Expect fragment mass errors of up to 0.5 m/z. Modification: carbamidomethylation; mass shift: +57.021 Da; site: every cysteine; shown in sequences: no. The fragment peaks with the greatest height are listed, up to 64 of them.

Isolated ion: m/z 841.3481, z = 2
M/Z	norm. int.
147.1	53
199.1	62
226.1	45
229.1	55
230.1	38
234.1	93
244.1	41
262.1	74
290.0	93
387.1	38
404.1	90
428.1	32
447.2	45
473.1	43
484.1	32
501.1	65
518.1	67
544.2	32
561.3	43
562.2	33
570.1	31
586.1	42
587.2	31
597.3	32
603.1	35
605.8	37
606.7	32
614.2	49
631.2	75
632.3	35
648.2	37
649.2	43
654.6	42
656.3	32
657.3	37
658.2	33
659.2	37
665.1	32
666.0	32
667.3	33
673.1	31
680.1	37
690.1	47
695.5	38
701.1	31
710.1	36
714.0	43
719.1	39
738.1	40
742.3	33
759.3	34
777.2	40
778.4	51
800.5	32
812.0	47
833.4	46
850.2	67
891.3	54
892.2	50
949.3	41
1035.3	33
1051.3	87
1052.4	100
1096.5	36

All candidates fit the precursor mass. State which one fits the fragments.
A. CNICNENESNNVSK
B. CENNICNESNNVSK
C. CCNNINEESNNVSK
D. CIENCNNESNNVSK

B, that is, CENNICNESNNVSK.

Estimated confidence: secure, 99%
Fragment assignments: y1 at 147.1 | y2 at 234.1 | a2 at 262.1 | b2 at 290.0 | b3-NH3 at 387.1 | b3 at 404.1 | y4 at 447.2 | b4-NH3 at 501.1 | b4 at 518.1 | y5 at 561.3 | b5-NH3 at 614.2 | b5 at 631.2 | b5 isotope at 632.3 | y6 at 648.2 | y7 at 777.2 | y8 at 891.3 | y9 at 1051.3